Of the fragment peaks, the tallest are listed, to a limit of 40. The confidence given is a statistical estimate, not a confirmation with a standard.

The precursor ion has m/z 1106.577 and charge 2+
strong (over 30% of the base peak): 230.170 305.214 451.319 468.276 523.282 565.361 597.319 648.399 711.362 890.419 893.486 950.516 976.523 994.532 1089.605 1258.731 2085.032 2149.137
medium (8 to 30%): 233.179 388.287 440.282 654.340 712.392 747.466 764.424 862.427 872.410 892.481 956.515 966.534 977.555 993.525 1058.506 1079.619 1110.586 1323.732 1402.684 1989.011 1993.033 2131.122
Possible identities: no peptide assigned

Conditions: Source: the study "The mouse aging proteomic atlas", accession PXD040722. The origin of the sample is Mus musculus. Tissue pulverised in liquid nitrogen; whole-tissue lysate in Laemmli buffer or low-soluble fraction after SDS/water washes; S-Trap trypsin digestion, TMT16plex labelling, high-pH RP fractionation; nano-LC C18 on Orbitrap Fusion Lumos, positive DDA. Conditions of this sample: strain: C57BL/6J; genotype: wild type; mixed in run: ages 6, 15, 24 and 30 months. Protease: trypsin. Acquisition was done on Orbitrap Fusion Lumos.